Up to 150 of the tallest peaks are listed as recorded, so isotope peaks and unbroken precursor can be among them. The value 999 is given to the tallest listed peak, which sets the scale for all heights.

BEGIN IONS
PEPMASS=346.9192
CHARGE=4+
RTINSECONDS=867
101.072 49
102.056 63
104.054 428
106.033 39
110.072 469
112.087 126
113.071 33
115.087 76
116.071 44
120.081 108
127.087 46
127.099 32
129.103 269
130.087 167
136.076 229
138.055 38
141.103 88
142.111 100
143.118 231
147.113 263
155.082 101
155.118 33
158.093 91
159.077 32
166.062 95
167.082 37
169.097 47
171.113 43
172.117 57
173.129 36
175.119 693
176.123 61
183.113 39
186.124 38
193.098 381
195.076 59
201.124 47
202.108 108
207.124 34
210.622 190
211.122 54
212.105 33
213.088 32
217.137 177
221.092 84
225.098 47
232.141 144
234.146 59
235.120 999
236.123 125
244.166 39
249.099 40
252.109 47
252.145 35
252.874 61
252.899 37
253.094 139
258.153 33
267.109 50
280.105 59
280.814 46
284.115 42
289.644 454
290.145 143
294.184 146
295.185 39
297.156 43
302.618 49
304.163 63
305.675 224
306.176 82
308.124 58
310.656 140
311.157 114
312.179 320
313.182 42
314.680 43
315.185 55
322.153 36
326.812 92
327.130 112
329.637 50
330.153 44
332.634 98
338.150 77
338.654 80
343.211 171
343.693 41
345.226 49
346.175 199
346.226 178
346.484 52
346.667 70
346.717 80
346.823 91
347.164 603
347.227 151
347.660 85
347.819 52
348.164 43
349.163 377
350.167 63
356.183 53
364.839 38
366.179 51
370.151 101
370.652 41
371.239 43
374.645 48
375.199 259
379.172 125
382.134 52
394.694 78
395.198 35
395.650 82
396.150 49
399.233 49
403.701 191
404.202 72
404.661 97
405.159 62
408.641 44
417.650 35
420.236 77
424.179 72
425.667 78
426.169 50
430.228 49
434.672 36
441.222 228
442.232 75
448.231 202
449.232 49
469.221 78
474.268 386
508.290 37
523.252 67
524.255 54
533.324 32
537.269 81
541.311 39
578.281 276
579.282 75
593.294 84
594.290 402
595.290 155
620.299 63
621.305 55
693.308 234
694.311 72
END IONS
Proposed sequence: PHNVMIDHEHR
Posterior probability: 0.99
Modified residues: none
Elemental formula: C58H89N21O17S
Precursor mass error: +0.8 ppm
Intensity explained: 37%
Bonds covered: 9 of 10
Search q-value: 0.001
Order taken from the database: P1-H2
Fragment annotation: imm. E (102.056), imm. M (104.054), imm. H (110.072), imm. R-NH3 (112.087), y1-NH3 (158.093), y1 (175.119), y1+i (176.123), a2 (207.124), b2 (235.120), b2+i (236.123), y4^2 (289.644), y4^2+i (290.145), y2 (312.179), y2+i (313.182), y5-H2O^2 (338.150), b3 (349.163), b3+i (350.167), internal-IDH (366.179), internal-DHE (382.134), y6-H2O^2 (394.694), y6-H2O^2+i (395.198), y6^2 (403.701), y6^2+i (404.202), a4 (420.236), y3 (441.222), b4 (448.231), b4+i (449.232), y7^2 (469.221), y4 (578.281), y4+i (579.282), y5 (693.308), y5+i (694.311)

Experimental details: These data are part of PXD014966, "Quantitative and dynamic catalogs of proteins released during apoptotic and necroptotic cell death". Taxonomy: Homo sapiens. Protease: trypsin. Fragment ions were generated by HCD.